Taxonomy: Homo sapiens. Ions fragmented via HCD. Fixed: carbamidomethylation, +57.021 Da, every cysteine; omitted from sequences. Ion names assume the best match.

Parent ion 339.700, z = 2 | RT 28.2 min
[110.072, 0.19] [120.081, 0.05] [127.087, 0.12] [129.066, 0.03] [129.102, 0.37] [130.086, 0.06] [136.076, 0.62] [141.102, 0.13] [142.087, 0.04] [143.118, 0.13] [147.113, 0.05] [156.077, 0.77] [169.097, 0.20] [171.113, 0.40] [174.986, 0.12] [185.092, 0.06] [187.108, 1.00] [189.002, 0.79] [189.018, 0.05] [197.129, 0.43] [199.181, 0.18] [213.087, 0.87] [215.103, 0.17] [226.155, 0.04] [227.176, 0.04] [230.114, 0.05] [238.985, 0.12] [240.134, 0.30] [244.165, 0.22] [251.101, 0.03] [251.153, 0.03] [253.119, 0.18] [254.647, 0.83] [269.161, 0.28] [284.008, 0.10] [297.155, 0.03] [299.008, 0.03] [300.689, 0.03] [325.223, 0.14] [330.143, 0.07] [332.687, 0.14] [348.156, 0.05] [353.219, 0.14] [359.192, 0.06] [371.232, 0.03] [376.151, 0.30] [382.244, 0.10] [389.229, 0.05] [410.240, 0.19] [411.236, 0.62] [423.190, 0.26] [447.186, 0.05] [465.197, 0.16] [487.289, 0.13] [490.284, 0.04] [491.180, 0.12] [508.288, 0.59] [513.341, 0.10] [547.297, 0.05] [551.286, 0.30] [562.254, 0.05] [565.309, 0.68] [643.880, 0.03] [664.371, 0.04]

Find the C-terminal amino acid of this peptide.
Histidine, symbol H.

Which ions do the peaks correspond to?
H immonium 110.072; a2 143.118; y1 156.077; b2 171.113; int(PAA) 240.134; y2-H2O 251.153; y5(2+) 254.647; y2 269.161; int(GPAA) 297.155; int(PAAL) 353.219; a5 382.244; b5 410.240; y4 411.236; y5 508.288; y6 565.309

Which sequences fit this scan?
LGPAALH - highly likely

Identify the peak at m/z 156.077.
At m/z 156.077 the ion is y1, which denotes the last residue (H), charge 1+.

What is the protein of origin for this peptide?
ATPase family gene 2 protein homolog B (AFG2B, Q9BVQ7), residues 31 to 37.

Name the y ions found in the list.
y1, y2, y4, y5 and y6.